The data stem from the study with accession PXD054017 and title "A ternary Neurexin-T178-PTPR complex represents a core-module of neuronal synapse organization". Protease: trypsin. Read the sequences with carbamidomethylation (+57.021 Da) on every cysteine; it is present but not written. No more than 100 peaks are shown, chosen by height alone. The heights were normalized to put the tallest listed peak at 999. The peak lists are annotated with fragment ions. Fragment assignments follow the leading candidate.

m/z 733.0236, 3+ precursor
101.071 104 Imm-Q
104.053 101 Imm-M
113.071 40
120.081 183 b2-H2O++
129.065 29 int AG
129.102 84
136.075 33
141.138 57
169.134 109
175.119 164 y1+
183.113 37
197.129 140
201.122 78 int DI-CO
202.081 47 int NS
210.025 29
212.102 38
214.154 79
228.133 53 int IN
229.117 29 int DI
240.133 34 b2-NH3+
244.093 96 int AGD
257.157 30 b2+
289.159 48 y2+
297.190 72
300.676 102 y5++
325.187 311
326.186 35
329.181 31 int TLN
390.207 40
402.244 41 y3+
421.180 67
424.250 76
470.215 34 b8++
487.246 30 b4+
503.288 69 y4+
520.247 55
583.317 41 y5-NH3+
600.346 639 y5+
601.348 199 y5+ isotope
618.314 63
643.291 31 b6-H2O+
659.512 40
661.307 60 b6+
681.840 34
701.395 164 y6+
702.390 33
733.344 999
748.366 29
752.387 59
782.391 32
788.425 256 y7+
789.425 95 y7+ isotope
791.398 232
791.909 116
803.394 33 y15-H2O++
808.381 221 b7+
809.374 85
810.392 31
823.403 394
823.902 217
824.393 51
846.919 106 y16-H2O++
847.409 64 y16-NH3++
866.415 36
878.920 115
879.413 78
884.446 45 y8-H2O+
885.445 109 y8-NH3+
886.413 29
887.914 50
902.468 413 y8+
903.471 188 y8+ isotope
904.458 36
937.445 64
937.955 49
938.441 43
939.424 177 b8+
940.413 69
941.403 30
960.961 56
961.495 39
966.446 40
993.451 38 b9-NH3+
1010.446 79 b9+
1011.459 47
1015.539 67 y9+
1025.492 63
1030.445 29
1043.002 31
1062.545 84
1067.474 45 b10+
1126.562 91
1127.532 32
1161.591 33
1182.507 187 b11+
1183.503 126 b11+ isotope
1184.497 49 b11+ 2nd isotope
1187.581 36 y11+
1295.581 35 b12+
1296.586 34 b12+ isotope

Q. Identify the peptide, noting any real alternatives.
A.
#1 KQTESSFMAGDINSTPTLNR, probability 0.99